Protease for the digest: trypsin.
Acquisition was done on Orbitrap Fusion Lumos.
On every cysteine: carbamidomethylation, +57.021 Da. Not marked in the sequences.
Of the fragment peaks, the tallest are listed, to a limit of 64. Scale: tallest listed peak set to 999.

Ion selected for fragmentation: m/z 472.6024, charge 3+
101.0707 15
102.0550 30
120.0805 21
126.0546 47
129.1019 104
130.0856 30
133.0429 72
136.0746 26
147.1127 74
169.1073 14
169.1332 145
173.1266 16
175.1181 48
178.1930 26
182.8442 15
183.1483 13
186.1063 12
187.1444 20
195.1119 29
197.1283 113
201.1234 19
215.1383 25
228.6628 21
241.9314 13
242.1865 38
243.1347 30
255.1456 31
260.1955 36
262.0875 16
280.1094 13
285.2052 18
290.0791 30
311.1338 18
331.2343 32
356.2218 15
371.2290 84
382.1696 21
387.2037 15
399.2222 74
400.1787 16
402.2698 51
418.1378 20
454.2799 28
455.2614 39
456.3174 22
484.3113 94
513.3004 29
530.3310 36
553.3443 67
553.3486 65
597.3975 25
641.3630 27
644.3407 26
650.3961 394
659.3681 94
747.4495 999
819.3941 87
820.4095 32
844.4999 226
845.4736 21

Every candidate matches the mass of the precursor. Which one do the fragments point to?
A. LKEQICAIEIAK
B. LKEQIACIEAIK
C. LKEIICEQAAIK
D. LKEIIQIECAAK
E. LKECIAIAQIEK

C.

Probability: 99%
Fragment ions: immonium Q (101.0707), immonium E (102.0550), y1-H2O (129.1019), y1-NH3 (130.0856), immonium C(cam) (133.0429), y1 (147.1127), b2 (242.1865), y2 (260.1955), y3 (331.2343), b3 (371.2290), y4 (402.2698), a4 (456.3174), b4 (484.3113), y5-NH3 (513.3004), y5 (530.3310), b5 (597.3975), y6-H2O (641.3630), y6 (659.3681), y7 (819.3941)